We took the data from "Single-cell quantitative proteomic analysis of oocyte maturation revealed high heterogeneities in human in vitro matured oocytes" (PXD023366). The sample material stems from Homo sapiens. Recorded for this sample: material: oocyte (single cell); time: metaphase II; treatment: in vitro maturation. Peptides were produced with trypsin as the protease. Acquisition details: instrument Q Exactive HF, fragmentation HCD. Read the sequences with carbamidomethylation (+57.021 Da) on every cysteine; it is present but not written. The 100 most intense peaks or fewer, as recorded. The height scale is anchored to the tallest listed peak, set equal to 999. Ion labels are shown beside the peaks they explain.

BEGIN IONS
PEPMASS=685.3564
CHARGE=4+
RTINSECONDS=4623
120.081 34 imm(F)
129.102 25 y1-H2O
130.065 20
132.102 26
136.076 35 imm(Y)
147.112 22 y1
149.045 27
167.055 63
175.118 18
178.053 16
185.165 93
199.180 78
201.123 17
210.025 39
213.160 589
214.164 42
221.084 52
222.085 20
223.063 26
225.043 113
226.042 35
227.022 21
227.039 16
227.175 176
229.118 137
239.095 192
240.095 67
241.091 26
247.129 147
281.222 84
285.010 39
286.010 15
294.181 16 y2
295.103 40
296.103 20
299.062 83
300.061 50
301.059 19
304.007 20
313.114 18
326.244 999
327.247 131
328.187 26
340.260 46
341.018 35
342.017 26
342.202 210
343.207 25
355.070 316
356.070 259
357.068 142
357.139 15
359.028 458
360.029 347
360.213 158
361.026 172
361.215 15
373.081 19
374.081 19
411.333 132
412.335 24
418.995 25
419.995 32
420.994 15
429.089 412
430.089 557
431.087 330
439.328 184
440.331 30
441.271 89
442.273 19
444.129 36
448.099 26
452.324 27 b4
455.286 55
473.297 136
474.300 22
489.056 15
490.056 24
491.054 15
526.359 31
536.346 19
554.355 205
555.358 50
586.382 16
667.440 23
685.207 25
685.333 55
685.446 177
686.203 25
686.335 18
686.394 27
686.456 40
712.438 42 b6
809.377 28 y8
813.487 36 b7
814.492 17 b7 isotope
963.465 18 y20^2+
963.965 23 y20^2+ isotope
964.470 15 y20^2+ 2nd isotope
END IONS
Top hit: KPLLPYTPGSDVAGVIEAVGDNASAFK plus a sodium ion in place of a proton (+21.982 Da), site not determined
Confidence in the match: toss-up
Close rivals: none in contention
Precursor neutral mass: 2737.396 Da